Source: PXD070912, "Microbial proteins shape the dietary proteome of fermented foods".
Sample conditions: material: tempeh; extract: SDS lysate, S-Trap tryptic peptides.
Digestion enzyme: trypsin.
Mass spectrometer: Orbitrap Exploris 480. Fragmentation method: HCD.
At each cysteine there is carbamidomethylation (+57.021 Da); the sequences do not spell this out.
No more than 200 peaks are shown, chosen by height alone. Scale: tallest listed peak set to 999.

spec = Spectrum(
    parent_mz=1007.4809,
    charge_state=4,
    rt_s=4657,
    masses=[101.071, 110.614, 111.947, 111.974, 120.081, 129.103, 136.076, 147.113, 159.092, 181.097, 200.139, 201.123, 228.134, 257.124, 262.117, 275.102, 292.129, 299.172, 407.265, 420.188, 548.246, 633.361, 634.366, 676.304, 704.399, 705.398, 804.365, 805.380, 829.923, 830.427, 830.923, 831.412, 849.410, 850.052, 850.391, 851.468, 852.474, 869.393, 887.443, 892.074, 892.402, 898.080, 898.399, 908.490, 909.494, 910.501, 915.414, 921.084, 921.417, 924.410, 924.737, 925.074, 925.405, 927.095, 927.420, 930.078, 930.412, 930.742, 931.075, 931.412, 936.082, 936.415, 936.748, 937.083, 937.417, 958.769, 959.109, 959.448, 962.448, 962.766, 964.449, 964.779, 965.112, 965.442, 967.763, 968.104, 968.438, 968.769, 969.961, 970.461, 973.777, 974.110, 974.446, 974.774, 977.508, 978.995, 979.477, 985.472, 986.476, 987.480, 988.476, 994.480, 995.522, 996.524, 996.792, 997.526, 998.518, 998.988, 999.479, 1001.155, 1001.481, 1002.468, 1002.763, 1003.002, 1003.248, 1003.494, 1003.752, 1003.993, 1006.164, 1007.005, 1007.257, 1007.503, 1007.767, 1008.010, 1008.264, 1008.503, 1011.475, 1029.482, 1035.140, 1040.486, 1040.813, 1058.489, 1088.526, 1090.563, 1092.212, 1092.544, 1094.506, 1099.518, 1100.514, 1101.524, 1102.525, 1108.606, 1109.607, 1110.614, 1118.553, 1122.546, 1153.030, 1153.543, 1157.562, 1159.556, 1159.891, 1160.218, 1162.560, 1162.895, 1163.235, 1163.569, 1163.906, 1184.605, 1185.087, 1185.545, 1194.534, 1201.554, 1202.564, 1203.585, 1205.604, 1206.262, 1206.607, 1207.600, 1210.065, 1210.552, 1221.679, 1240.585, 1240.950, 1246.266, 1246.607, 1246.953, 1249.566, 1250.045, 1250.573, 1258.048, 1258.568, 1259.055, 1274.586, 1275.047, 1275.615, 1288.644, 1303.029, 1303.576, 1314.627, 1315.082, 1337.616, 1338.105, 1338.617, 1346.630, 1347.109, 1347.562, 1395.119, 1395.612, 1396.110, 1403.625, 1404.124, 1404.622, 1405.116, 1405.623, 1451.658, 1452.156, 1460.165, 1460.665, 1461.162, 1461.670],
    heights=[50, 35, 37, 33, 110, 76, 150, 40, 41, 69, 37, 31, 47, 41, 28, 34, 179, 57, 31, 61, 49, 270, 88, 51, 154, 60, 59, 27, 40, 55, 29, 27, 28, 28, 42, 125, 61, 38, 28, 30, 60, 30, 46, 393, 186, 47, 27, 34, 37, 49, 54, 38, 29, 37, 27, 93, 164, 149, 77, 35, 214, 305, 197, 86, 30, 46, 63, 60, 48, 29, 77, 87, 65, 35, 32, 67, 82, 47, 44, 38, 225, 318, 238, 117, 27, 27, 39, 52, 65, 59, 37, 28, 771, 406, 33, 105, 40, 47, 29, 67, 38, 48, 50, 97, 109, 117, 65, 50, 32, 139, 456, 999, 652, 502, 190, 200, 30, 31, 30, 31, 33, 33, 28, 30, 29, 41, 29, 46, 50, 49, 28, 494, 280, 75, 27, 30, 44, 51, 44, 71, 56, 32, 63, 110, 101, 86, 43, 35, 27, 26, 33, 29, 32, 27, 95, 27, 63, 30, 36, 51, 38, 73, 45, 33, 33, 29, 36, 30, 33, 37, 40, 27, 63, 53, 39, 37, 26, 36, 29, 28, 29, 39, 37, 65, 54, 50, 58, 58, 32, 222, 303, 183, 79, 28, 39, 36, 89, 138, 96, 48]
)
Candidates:
1. YQQQQQGGSQSQKGKQQEEENEGSNILSGFAPEFLK	high, 99%
Modifications: none; Formula: C171H264N50O63; Calculated mass: 4025.8991 Da; Precursor mass error: -1.2 ppm; Intensity explained: 46%; Backbone bonds with an ion: 17 of 35; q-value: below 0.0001; Order not fixed by the main ion series: Y1-Q2, G7-K15, Q16-E20, N21-E22, G23-N25, P32-E33, F34-L35
Interpreted peaks:
ion	m/z
y1	147.113
y3	407.265
y5	633.361
y6	704.399
y7	851.468
y8	908.490
y9	995.522
y10	1108.606
y11	1221.679
b2	292.129
b3	420.188
b4	548.246
b5	676.304
b6	804.365
b15^2	831.412
b20^2	1153.030
b22^3	850.052
b25^2	1403.625
b25^3	936.082
b26^2	1460.165
b26^3	973.777
b27^3	1011.475
b28^3	1040.486
y1-H2O	129.103
y9-H2O	977.508
b2-NH3	275.102
b25-NH3^2	1395.119
b26-NH3^2	1451.658
int. NI-CO	200.139
int. LS	201.123
int. NI	228.134
int. QQ	257.124
Imm-Q	101.071
Imm-F	120.081
Imm-Y	136.076
y5 M+1	634.366
y6 M+1	705.398
b22^3 M+1	850.391
y7 M+1	852.474
y8 M+1	909.494
y8 M+2	910.501
b25^3 M+1	936.415
b25^3 M+2	936.748
b25^3 M+3	937.083
b26^3 M+1	974.110
b26^3 M+2	974.446
b26^3 M+3	974.774
y9 M+1	996.524
y9 M+2	997.526
b28^3 M+1	1040.813
y10 M+1	1109.607
y10 M+2	1110.614
b25-NH3^2 M+1	1395.612
b25-NH3^2 M+2	1396.110
b25^2 M+1	1404.124
b25^2 M+2	1404.622
b25^2 M+3	1405.116
b26-NH3^2 M+1	1452.156
b26^2 M+1	1460.665
b26^2 M+2	1461.162
b26^2 M+3	1461.670